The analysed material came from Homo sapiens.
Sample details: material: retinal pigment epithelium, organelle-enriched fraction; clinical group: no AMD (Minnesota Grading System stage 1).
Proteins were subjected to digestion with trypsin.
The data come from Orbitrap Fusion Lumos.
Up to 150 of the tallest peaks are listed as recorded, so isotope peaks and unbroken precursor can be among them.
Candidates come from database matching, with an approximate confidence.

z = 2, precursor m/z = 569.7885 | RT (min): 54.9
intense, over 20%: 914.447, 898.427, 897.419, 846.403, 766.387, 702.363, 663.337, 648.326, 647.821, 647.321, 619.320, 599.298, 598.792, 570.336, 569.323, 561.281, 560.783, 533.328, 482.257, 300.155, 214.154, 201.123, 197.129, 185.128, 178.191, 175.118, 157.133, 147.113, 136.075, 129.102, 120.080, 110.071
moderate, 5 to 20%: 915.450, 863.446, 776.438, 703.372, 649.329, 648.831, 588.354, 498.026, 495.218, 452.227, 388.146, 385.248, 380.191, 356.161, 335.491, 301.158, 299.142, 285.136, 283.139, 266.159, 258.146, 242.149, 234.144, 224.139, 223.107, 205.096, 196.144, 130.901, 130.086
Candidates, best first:
  QLMFHFTSK [99%]
Precursor error: -1.5 ppm | Cleavages seen: 6 of 8 | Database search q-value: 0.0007 | Organism: Homo sapiens | Order taken from the database: Q1-L2, F6-T7
Explained peaks: imm(H) at 110.071, imm(F) at 120.080, y1-H2O at 129.102, y1-NH3 at 130.086, y1 at 147.113, a2 at 214.154, b2-H2O at 224.139, y2 at 234.144, b2 at 242.149, b3-NH3 at 356.161, y4 at 482.257, precursor-H2O(2+) at 560.783, precursor-NH3(2+) at 561.281, y5 at 619.320, y6 at 766.387, y7 at 897.419, y7 M+1 at 898.427
Looks chimeric with: IADLPPANPDHIGGYR (3+, m/z 569.29): y1 at 175.118, b2 at 185.128, b3 at 300.155, y4 at 452.227, y6 at 702.363, y8 at 914.447